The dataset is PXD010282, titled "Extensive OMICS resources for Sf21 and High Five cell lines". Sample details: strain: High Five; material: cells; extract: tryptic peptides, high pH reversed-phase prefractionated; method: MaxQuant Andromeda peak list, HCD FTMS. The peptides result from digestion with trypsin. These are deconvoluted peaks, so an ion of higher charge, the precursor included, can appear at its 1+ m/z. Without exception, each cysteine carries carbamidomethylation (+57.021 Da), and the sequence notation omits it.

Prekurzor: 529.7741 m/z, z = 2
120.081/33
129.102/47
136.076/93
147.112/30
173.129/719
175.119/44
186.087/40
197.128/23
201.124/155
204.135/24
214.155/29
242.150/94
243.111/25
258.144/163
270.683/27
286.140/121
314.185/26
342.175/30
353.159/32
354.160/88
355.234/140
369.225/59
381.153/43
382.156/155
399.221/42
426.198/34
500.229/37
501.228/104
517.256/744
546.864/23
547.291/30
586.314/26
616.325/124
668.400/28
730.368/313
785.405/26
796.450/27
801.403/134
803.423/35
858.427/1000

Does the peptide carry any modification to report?
None to report.

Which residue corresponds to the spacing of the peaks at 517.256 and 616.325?
The step is 99.069; valine (V) has residue mass 99.068 and matches it.

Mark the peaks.
858.427  y8
517.256  y4
173.129  a2
730.368  y6
258.144  b3
201.124  b2
801.403  y7
616.325  y5
242.150  int LGA
175.119  y1
186.087  int AN
500.229  y4-NH3
426.198  b5-NH3
243.111  int GAN
197.128  int VP

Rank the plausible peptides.
SLGANVPNMR (high)

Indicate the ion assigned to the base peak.
For m/z 858.427, the assignment is y8: the last 8 residues (GANVPNMR), charge 1+.

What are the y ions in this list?
y1, y4, y5, y6, y7 and y8.